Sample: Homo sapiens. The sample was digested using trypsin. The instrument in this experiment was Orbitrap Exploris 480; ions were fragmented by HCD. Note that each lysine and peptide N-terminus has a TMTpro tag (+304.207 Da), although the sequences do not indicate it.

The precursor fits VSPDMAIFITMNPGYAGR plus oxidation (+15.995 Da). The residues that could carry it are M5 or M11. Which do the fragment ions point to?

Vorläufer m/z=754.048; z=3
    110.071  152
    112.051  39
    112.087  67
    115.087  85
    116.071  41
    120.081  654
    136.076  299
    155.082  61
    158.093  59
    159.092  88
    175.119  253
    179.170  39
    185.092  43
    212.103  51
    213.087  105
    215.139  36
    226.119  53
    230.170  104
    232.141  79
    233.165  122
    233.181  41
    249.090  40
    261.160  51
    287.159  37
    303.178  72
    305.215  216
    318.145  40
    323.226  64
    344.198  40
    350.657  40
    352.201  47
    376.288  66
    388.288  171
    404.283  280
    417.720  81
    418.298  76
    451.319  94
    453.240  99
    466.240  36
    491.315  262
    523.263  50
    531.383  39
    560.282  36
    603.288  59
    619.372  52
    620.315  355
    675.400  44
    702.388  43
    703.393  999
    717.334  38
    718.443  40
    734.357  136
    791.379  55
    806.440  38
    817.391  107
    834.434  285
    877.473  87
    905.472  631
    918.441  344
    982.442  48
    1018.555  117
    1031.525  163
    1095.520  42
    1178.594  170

The observation of b5+ at 834.434, b6+ at 905.472 and b7+ at 1018.555 is consistent with M11 and inconsistent with M5. M11 carries the modification: VSPDMAIFITM[+15.9949]NPGYAGR.

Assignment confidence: near certain
Fragment annotation: R-NH3 immonium 112.09 | F immonium 120.08 | Y immonium 136.08 | int. PG 155.08 | y1-NH3+ 158.09 | y1+ 175.12 | int. SP 185.09 | int. NP 212.10 | int. PD 213.09 | int. IT 215.14 | y2+ 232.14 | int. IF-CO 233.17 | int. TM[+15.9949] 249.09 | int. IF 261.16 | y3+ 303.18 | cleaved tag 305.22 | int. PGY 318.15 | a1+ 376.29 | b1+ 404.28 | y4+ 466.24 | b2+ 491.32 | y5+ 523.26 | y6-NH3+ 603.29 | y6+ 620.32 | a4+ 675.40 | b4+ 703.39 | y7-NH3+ 717.33 | y7+ 734.36 | a5+ 806.44 | y8-CH4SO+ 817.39 | b5+ 834.43 | a6+ 877.47 | b6+ 905.47 | y9-CH4SO+ 918.44 | y9+ 982.44 | b7+ 1018.56 | y10-CH4SO+ 1031.53 | y10+ 1095.52 | y11-CH4SO+ 1178.59